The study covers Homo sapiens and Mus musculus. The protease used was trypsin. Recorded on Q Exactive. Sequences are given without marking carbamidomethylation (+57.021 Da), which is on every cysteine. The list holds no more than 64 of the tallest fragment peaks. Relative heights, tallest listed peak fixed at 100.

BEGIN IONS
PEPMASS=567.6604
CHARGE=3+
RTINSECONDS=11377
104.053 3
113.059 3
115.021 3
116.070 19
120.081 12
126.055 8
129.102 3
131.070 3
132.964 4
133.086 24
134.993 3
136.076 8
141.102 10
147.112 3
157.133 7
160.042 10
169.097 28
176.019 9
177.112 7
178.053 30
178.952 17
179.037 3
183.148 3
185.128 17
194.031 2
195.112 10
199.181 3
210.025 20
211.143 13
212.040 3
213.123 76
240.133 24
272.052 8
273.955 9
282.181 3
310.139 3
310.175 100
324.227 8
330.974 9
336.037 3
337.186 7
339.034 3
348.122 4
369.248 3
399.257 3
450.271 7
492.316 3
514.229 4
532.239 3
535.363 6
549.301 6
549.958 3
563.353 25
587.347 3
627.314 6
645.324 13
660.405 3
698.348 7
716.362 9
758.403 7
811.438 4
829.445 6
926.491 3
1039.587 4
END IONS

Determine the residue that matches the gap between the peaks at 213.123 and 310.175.
The gap amounts to 97.052; the matching residue is proline (P) at residue mass 97.053.

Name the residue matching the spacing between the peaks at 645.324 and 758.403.
The interval measures 113.079 and matches leucine or isoleucine (L/I), residue mass 113.084.

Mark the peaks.
y1 +P	116.070
y2 +P	213.123
y3 +P	310.175
y6 +PAA	549.301
b2 +IA	185.128
b4 +LT	399.257
b6 +MD	645.324
b7 +L	758.403
b8 +A	829.445
b9 +P	926.491
b10 +L	1039.587
y2-H2O	195.112
b6-H2O	627.314
b8-H2O	811.438
a2	157.133
internal AP-CO	141.102
internal AP	169.097
internal PL-CO	183.148
internal PL	211.143
internal PAA	240.133
internal LAP	282.181
internal PLL	324.227
internal PAAP	337.186
internal TMD	348.122
internal PLLPA	492.316
internal PLLPAA	563.353
Imm-M	104.053

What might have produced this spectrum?
IALTMDLAPLLPAAPPP (high)

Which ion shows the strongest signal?
The ion y3 accounts for m/z 310.175: the last 3 residues (PPP), charge 1+.

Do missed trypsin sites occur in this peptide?
Missed cleavages: none.

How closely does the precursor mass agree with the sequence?
Error in ppm: +0.6 (calculated m/z 567.6600).